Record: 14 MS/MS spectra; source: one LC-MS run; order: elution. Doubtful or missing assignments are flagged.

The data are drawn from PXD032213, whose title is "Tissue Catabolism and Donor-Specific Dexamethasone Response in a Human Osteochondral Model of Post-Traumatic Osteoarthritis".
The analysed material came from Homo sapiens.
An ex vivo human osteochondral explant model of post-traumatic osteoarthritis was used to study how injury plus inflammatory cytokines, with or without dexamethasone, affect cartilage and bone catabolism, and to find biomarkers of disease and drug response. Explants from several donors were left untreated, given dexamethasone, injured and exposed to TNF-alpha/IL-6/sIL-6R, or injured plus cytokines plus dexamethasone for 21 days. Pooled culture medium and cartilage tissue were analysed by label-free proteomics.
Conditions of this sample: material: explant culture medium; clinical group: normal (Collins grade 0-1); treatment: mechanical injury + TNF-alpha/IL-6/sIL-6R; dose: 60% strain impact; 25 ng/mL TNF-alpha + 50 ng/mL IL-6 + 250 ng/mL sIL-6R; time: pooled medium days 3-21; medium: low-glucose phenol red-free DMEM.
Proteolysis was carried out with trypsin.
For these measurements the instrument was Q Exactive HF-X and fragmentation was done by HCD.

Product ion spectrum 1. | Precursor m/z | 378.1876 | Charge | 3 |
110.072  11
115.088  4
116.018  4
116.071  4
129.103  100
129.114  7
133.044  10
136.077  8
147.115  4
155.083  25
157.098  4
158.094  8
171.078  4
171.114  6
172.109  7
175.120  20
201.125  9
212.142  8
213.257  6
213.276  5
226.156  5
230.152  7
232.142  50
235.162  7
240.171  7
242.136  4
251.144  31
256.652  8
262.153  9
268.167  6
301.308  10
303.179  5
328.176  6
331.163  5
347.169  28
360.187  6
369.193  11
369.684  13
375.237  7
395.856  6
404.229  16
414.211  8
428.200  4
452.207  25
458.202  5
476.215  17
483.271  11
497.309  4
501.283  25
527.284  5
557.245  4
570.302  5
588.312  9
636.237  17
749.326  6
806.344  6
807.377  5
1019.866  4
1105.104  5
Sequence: TKPGIC(+57.02)EN(+0.98)GR - 0.98
Ions assigned: Imm-R = 129.11; Imm-C(cam) = 133.04; y1-NH3+ = 158.09; y1+ = 175.12; b2-H2O+ = 212.14; b2+ = 230.15; y2+ = 232.14; int. PGI = 268.17; y3+ = 347.17; int. PGIC(+57.02) = 428.20; y8++ = 452.21; y4-H2O+ = 458.20; y4+ = 476.22; b5+ = 497.31; int. PGIC(+57.02)E = 557.25; y5+ = 636.24; y6+ = 749.33; y7+ = 806.34

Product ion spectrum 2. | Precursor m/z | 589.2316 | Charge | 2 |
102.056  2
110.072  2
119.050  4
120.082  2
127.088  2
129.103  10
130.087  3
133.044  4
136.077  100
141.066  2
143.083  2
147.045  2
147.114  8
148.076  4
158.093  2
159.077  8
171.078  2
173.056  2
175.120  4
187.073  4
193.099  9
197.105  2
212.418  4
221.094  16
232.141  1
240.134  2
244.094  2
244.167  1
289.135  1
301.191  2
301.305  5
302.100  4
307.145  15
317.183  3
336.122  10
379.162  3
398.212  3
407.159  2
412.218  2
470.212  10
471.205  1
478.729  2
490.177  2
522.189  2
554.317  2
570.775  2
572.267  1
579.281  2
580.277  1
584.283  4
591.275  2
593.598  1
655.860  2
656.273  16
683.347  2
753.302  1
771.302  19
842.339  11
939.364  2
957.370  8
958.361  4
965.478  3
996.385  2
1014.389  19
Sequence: YGN(+0.98)ADGEYC(+57.02)K - 0.99
Ions assigned: Imm-E = 102.06; y1-H2O+ = 129.10; y1-NH3+ = 130.09; Imm-C(cam) = 133.04; Imm-Y = 136.08; y1+ = 147.11; int. N(+0.98)A-CO = 159.08; int. GN(+0.98) = 173.06; int. N(+0.98)A = 187.07; a2+ = 193.10; b2+ = 221.09; int. GN(+0.98)A = 244.09; y2-H2O+ = 289.14; int. N(+0.98)AD = 302.10; y2+ = 307.15; b3+ = 336.12; a4+ = 379.16; b4+ = 407.16; y3+ = 470.21; b5+ = 522.19; y5+ = 656.27; y6+ = 771.30; y7+ = 842.34; y8-H2O+ = 939.36; y8+ = 957.37; y9-H2O+ = 996.39; y9+ = 1014.39

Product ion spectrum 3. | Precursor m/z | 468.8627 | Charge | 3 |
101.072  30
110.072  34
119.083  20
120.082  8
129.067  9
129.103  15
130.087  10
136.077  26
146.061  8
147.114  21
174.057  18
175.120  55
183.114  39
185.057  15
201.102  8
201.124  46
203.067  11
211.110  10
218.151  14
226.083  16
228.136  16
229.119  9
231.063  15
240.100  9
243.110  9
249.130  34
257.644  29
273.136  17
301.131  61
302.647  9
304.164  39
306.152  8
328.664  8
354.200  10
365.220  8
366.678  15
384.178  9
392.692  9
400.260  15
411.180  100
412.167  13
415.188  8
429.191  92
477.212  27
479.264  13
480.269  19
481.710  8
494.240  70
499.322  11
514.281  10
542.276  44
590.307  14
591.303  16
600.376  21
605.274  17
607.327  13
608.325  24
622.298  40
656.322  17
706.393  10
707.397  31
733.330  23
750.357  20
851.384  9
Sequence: none found

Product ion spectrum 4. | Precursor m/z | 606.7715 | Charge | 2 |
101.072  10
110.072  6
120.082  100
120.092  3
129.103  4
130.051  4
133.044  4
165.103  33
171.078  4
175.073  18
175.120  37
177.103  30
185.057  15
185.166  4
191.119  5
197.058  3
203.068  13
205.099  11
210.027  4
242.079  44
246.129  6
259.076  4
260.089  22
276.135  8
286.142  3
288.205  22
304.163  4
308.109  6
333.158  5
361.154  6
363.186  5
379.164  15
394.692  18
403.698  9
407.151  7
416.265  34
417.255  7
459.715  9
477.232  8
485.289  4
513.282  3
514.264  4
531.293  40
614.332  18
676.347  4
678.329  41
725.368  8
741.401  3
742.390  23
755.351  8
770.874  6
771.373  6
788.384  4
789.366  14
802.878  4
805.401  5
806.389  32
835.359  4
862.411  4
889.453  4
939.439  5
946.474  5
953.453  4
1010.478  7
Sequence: DSGFQM(+15.99)N(+0.98)QLR - 0.90; alternatively DSGFQM(+15.99)NQ(+0.98)LR - 0.10
Localization is not certain.
Ions assigned (top candidate): Imm-Q = 101.07; Imm-F = 120.08; a2+ = 175.07; y1+ = 175.12; int. GF-CO = 177.10; b2-H2O+ = 185.06; b2+ = 203.07; int. GF = 205.10; b3-H2O+ = 242.08; b3+ = 260.09; int. FQ = 276.14; y2+ = 288.21; int. GFQ = 333.16; y6++ = 403.70; y3+ = 416.27; y7++ = 477.23; y4-H2O+ = 513.28; y4-NH3+ = 514.26; y4+ = 531.29; y5-CH4SO+ = 614.33; y5+ = 678.33; y6-CH4SO+ = 742.39; y6-NH3+ = 789.37; y6+ = 806.39; y7+ = 953.45; y8+ = 1010.48

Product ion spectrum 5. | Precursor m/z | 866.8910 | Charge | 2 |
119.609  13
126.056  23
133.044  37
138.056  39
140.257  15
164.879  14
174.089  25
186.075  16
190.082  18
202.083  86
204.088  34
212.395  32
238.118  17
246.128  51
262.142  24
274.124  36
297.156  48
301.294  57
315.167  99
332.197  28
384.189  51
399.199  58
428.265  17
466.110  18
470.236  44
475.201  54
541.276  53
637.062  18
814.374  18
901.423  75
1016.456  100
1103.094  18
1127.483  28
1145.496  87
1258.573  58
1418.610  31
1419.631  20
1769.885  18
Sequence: NSLC(+57.02)IEN(+0.98)SC(+57.02)IAAHDK - 0.99
Ions assigned: Imm-C(cam) = 133.04; a2+ = 174.09; b2+ = 202.08; int. LC(+57.02)-CO = 246.13; y2+ = 262.14; int. LC(+57.02) = 274.12; b3-H2O+ = 297.16; b3+ = 315.17; y3+ = 399.20; y4+ = 470.24; b4+ = 475.20; y5+ = 541.28; y7+ = 814.37; y8+ = 901.42; y9+ = 1016.46; y10-H2O+ = 1127.48; y10+ = 1145.50; y11+ = 1258.57; y12+ = 1418.61

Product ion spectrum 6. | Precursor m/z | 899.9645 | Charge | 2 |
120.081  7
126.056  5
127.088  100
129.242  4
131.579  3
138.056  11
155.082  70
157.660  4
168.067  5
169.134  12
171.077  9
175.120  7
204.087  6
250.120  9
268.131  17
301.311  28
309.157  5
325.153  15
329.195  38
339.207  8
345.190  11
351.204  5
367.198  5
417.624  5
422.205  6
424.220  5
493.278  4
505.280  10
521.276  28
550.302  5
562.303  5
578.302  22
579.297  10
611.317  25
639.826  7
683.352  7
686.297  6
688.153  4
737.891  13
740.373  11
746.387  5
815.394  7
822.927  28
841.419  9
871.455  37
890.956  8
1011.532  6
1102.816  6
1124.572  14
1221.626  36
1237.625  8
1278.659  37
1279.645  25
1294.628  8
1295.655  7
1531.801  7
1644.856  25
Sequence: GPP(+15.99)GPVGPP(+15.99)GLTGPAGEPGR - 0.75
Ions assigned: a2+ = 127.09; b2+ = 155.08; int. P(+15.99)G = 171.08; y1+ = 175.12; b3-H2O+ = 250.12; b3+ = 268.13; b4+ = 325.15; y3+ = 329.20; int. PVGP = 351.20; int. P(+15.99)GPV = 367.20; b5+ = 422.21; int. P(+15.99)GPVG = 424.22; a6+ = 493.28; b6+ = 521.28; a7+ = 550.30; b7+ = 578.30; y13++ = 611.32; y14++ = 639.83; y7+ = 683.35; y16++ = 737.89; y8+ = 740.37; y18++ = 822.93; y9+ = 841.42; y19++ = 871.46; precursor-H2O++ = 890.96; y11+ = 1011.53; y12+ = 1124.57; y13+ = 1221.63; y14+ = 1278.66; y17+ = 1531.80; y18+ = 1644.86

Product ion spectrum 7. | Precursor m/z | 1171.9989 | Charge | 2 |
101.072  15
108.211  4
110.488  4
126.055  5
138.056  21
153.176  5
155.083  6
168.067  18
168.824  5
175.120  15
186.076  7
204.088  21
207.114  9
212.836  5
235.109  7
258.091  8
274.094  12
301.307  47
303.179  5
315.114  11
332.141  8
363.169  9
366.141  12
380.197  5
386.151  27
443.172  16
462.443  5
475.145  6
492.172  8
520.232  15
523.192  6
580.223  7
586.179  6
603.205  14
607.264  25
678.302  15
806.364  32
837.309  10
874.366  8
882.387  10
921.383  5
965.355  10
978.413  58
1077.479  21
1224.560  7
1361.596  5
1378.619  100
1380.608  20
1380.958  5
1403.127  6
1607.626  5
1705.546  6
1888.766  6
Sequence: SFQC(+57.02)GPC(+57.02)QPGFVGDQASGC(+57.02)QR - 0.99
Ions assigned: Imm-Q = 101.07; int. GP = 155.08; y1+ = 175.12; a2+ = 207.11; b2+ = 235.11; int. PC(+57.02) = 258.09; y2+ = 303.18; int. C(+57.02)GP = 315.11; b3+ = 363.17; int. PC(+57.02)Q = 386.15; int. QC(+57.02)GP = 443.17; int. C(+57.02)GPC(+57.02) = 475.15; y4+ = 520.23; b4+ = 523.19; b5+ = 580.22; y5+ = 607.26; y6+ = 678.30; y7+ = 806.36; b7+ = 837.31; y16++ = 882.39; y8+ = 921.38; b8+ = 965.36; y9+ = 978.41; y10+ = 1077.48; y11+ = 1224.56; y13-NH3+ = 1361.60; y13+ = 1378.62

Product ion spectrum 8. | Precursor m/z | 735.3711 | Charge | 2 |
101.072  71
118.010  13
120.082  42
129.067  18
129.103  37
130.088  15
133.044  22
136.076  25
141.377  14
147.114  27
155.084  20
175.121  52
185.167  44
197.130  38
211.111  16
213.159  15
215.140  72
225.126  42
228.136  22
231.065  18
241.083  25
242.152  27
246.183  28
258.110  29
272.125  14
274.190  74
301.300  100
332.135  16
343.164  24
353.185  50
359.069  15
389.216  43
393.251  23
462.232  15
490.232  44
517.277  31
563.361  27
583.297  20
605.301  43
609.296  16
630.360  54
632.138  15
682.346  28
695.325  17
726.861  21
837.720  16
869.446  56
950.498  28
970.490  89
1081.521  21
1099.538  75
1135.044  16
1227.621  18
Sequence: ELQETN(-17.03)AALQDVR - 0.70
Ions assigned: Imm-Q = 101.07; y1+ = 175.12; a2+ = 215.14; b2-H2O+ = 225.13; int. LQ = 242.15; int. QE = 258.11; y2+ = 274.19; int. QDV = 343.16; b3-H2O+ = 353.19; y3+ = 389.22; y4+ = 517.28; y11-H2O++ = 605.30; y5+ = 630.36; precursor-NH3++ = 726.86; y8+ = 869.45; y9+ = 970.49; b10+ = 1081.52; y10+ = 1099.54

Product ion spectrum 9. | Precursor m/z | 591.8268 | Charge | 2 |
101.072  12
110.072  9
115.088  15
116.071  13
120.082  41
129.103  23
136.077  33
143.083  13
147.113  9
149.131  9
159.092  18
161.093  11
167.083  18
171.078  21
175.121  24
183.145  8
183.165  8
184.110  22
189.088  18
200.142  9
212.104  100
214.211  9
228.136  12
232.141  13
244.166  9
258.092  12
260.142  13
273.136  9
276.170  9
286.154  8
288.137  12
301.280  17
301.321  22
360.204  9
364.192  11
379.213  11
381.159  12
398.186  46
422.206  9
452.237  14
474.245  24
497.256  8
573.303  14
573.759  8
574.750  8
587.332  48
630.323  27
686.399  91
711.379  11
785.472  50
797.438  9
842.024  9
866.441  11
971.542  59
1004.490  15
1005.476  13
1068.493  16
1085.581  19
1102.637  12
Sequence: PNWVVLNQGR - 0.99
Ions assigned: Imm-Q = 101.07; Imm-W = 159.09; y1+ = 175.12; a2+ = 184.11; int. LN-CO = 200.14; b2+ = 212.10; int. LN = 228.14; y2+ = 232.14; y3+ = 360.20; b3-NH3+ = 381.16; b3+ = 398.19; y4+ = 474.25; b4+ = 497.26; y5+ = 587.33; y6+ = 686.40; y7+ = 785.47; y8+ = 971.54; y9+ = 1085.58

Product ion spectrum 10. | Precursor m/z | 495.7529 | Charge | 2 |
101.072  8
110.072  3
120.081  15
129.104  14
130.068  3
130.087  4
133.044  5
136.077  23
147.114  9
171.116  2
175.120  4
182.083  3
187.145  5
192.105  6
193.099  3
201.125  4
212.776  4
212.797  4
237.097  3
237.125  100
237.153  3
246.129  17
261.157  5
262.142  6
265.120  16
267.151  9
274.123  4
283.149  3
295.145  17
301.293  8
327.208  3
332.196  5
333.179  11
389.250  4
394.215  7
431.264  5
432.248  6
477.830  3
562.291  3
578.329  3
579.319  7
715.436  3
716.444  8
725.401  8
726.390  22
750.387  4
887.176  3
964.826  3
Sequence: TYFFVAN(+0.98)K - 0.95
Ions assigned: Imm-F = 120.08; y1-H2O+ = 129.10; y1-NH3+ = 130.09; Imm-Y = 136.08; y1+ = 147.11; int. VA = 171.12; a2+ = 237.13; y2+ = 262.14; b2+ = 265.12; int. FF-CO = 267.15; int. FF = 295.15; y3+ = 333.18; int. FFV = 394.22; y4+ = 432.25; y5-NH3+ = 562.29; y5+ = 579.32; y6+ = 726.39

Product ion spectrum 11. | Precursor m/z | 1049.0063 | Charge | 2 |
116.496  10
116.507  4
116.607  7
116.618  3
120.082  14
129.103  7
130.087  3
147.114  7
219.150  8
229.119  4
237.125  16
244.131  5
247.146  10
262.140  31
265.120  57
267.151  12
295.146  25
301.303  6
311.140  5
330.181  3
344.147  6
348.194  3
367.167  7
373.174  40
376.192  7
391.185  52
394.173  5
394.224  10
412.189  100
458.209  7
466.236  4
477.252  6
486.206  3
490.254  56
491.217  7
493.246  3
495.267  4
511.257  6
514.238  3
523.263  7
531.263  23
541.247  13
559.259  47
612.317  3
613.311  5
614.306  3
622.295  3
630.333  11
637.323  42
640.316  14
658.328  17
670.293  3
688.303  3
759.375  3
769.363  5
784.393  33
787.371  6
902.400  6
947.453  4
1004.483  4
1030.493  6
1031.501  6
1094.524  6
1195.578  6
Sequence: C(+39.99)KDTLSTITGPTTQNTYGR - 0.35
Ions assigned: b9-H2O++ = 493.25; b6-H2O+ = 670.29; b6+ = 688.30; y10+ = 1094.52; y11+ = 1195.58

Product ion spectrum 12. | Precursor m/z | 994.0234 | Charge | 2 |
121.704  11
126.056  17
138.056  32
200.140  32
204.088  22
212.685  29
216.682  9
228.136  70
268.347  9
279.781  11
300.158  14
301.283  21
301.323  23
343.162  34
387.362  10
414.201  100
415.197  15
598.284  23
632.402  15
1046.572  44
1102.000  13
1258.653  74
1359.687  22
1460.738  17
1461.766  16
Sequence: NLDAITTPDPTTN(+0.98)ASLLTK - 0.85
Ions assigned: a2+ = 200.14; b2+ = 228.14; int. LDA = 300.16; b3+ = 343.16; b4+ = 414.20; y6+ = 632.40; y10+ = 1046.57; y12+ = 1258.65; y13+ = 1359.69; y14+ = 1460.74

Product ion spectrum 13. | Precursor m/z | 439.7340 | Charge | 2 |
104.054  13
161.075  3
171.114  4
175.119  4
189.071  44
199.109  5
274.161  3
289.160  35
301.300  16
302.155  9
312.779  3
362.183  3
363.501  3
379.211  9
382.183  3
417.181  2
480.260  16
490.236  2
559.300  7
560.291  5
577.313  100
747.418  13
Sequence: MGIPTFGR - 0.99
Ions assigned: Imm-M = 104.05; a2+ = 161.08; int. GI = 171.11; y1+ = 175.12; b2+ = 189.07; int. PT = 199.11; a3+ = 274.16; y5++ = 289.16; b3+ = 302.16; y3-NH3+ = 362.18; y3+ = 379.21; y4+ = 480.26; y5-H2O+ = 559.30; y5-NH3+ = 560.29; y5+ = 577.31; y7+ = 747.42

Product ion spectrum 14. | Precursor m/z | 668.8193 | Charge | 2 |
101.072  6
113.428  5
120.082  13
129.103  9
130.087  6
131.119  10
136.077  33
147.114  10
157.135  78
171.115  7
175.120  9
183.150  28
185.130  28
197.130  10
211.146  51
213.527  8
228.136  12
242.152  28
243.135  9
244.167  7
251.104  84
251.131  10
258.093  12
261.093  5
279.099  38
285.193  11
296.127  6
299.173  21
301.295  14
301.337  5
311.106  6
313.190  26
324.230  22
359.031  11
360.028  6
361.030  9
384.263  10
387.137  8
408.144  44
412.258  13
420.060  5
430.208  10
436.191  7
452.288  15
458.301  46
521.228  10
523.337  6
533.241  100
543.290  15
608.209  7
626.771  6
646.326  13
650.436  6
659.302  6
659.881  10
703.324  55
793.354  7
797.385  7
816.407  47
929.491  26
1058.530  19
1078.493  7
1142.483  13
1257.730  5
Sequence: DYELLC(+57.02)LD(-18.01)GTR - 0.45; alternatively DYELLC(+57.02)LDGT(-18.01)R - 0.40
Localization is not certain.
Ions assigned (top candidate): Imm-Y = 136.08; y1+ = 175.12; a2+ = 251.10; b2-H2O+ = 261.09; b2+ = 279.10; b3+ = 408.14; y4+ = 430.21; b4+ = 521.23; y5+ = 543.29; y6+ = 703.32; y7+ = 816.41; y8+ = 929.49; y9+ = 1058.53